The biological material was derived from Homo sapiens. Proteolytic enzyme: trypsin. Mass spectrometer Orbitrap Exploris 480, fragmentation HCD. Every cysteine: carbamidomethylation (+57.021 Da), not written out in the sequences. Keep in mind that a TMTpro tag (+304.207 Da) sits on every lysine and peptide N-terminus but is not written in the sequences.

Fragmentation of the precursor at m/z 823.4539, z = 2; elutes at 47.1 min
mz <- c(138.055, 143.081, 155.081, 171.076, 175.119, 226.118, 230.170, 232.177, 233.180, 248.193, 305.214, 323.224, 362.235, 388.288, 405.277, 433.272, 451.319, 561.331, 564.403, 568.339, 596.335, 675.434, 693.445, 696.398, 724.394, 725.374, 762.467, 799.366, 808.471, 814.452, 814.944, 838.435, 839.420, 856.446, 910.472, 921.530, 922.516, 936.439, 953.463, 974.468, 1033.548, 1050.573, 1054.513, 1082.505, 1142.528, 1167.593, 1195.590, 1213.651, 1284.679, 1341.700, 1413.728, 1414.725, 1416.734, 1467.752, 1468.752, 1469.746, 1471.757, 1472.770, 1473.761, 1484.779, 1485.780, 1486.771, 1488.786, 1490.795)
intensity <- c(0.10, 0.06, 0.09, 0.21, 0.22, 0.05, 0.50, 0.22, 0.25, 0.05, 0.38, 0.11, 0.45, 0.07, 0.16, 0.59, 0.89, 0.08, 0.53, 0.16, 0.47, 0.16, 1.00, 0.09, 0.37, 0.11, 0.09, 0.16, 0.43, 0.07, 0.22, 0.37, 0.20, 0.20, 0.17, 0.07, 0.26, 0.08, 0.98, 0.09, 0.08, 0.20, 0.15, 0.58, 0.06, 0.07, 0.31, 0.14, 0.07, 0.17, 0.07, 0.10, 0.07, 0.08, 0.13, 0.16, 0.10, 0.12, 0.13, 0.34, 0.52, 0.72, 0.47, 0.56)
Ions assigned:
y3: 693.45
b6: 953.46
y1: 451.32
b2: 433.27
b7: 1082.51
y2: 564.40
b3: 596.34
b1: 362.24
y4: 808.47
tag ion: 305.21
b4: 724.39
b5: 838.44
b8: 1195.59
y5: 922.52
p-NH3²⁺: 814.94
y6: 1050.57
a3: 568.34
y3-H2O: 675.43
a2: 405.28
a7: 1054.51
a4: 696.40
y6-NH3: 1033.55
b6-NH3: 936.44
y8: 1284.68
p-H2O²⁺: 814.45
a8: 1167.59
First choice: GAYQNN[Deamidated]EIK
Certainty: 0.99
Other candidates: n/a
Intensity explained: 57%; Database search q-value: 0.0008